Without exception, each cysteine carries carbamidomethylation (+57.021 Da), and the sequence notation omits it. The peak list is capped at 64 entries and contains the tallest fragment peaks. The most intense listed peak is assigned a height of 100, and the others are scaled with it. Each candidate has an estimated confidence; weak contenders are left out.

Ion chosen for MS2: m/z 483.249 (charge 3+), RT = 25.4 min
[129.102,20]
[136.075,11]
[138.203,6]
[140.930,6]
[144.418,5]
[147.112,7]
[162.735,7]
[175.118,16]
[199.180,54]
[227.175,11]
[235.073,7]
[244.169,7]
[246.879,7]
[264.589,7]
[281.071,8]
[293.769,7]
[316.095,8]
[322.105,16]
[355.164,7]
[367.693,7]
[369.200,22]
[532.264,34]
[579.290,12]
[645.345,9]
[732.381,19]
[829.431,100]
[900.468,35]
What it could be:
1) IISSM[Oxidation]APSIYGHR - 99%
Bonds covered: 8 of 12
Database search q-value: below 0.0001
Protein: DNA replication licensing factor MCM2 (MCM2, P29469)
Protein positions: 497-509
Protein's organism: Saccharomyces cerevisiae
Residues whose order the peaks leave open: S3-M5, G11-H12
Peaks accounted for:
[129.102,20] (n/a)
[136.075,11] (Y immonium)
[138.203,6] (n/a)
[140.930,6] (n/a)
[144.418,5] (n/a)
[147.112,7] (n/a)
[162.735,7] (n/a)
[175.118,16] (y1)
[199.180,54] (a2)
[227.175,11] (b2)
[235.073,7] (internal SM[Oxidation])
[244.169,7] (n/a)
[246.879,7] (n/a)
[264.589,7] (n/a)
[281.071,8] (n/a)
[293.769,7] (n/a)
[316.095,8] (n/a)
[322.105,16] (internal SSM[Oxidation])
[355.164,7] (n/a)
[367.693,7] (n/a)
[369.200,22] (y3)
[532.264,34] (y4)
[579.290,12] (n/a)
[645.345,9] (y5)
[732.381,19] (y6)
[829.431,100] (y7)
[900.468,35] (y8)

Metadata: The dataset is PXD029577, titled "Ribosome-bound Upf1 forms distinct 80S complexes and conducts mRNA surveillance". The sample comes from Saccharomyces cerevisiae. The study asks when and how the nonsense-mediated mRNA decay factors Upf1, Upf2 and Upf3 associate with ribosomes in yeast. FLAG-tagged wild-type and mutant Upf proteins were immunopurified with their bound ribosomes, and the input and immunopurified ribosome fractions were analysed by mass spectrometry. Biological triplicates of each strain were measured in technical triplicate. Experimental condition: method: Orbitrap Fusion Lumos, C-terminal FLAG tag dataset. Enzyme used for proteolysis: trypsin.